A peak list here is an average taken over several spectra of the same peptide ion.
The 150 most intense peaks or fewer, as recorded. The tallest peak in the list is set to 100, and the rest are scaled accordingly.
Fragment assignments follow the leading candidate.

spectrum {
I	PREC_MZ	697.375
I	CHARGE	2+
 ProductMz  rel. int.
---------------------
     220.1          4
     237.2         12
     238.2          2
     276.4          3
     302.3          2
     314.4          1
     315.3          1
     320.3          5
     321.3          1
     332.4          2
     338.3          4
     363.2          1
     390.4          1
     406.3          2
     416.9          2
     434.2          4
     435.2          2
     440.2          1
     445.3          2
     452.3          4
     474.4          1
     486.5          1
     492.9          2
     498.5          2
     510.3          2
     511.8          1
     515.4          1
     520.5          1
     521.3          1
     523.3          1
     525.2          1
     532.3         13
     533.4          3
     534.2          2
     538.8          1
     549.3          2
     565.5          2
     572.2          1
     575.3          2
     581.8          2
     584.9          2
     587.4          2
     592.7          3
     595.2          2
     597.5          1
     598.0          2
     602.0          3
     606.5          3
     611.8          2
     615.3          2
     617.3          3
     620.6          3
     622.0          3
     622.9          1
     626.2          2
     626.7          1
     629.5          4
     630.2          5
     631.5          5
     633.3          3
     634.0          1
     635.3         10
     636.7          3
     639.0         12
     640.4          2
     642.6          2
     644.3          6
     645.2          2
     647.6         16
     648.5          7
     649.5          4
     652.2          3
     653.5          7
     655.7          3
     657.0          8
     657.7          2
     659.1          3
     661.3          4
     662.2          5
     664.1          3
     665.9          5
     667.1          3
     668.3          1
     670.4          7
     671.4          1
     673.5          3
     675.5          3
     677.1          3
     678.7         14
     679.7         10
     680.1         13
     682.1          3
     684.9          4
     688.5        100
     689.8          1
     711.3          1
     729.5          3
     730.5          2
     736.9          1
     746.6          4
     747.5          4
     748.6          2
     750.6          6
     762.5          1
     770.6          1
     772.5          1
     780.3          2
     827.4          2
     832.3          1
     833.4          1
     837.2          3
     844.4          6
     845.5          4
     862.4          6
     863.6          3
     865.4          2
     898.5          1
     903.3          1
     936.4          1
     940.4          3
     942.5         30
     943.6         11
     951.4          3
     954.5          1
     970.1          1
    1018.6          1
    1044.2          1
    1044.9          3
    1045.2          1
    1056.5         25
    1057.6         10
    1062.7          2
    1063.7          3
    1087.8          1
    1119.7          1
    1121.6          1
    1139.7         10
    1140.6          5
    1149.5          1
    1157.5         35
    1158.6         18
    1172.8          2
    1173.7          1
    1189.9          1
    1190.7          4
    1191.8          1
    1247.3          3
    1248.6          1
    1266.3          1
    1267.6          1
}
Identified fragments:
mz,ion
237.2,b(2)
320.3,b(3)-H2O
338.3,b(3)
434.2,b(4)-H2O
452.3,b(4)
532.3,y(5) or b(5)-NH3
639.0,y(12)-H2O^2
647.6,y(6) or y(12)^2
688.5,p-H2O^2
844.4,b(8)-H2O
862.4,b(8)
863.6,b(8) isotope
942.5,y(9)
943.6,y(9) isotope
1056.5,y(10)
1057.6,y(10) isotope
1139.7,y(11)-H2O
1157.5,y(11)
1158.6,y(11) isotope
1190.7,b(11)
1191.8,b(11) isotope
Peptide call: VHTNPVVDSLQGK
Certainty: confident
Modified residues: none
Calculated monoisotopic mass: 1392.7361 Da
Matched intensity: 50%
Backbone bonds with an ion: 5 of 12
Protein: SWI/SNF and RSC complexes subunit ssr1 (ssr1, O13788)
Protein positions: 347-359
Order not shown by the fragments: V1-H2, P5-D8, S9-Q11, G12-K13

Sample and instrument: The sample was prepared from Schizosaccharomyces pombe. Fragmentation technique: CID. Fragment masses are of low resolution, good to about 0.5 m/z.